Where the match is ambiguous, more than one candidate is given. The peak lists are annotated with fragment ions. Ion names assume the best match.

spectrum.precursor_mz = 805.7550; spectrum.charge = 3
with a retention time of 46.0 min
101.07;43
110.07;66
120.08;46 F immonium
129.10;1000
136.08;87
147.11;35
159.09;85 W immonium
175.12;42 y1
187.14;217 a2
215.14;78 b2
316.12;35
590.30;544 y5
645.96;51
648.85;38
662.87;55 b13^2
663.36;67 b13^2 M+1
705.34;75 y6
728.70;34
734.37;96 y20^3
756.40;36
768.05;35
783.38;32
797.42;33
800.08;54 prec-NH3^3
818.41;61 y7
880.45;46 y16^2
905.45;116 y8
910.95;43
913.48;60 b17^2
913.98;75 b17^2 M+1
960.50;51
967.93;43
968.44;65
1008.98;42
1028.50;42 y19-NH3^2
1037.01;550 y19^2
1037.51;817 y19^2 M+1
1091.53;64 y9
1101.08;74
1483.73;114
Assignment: TLKPTDRPSSLGAWSLDPFNGR, very likely, 90%
Error: +3.7 ppm; Matched intensity: 62%; Bond coverage: 9 of 21; Organism: Homo sapiens; Precursor neutral mass: 2414.243 Da; Order not fixed by the main ion series: T1-L2, P4-D6, R7-A13, P18-G21

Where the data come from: The sample under study is from Homo sapiens. Sample conditions: strain: HEK293T; medium: DMEM with 10% fetal calf serum and 2 mM glutamine; method: Q Exactive, HCD, label-free. Proteins were cut into peptides with trypsin. Method used for fragmentation: HCD.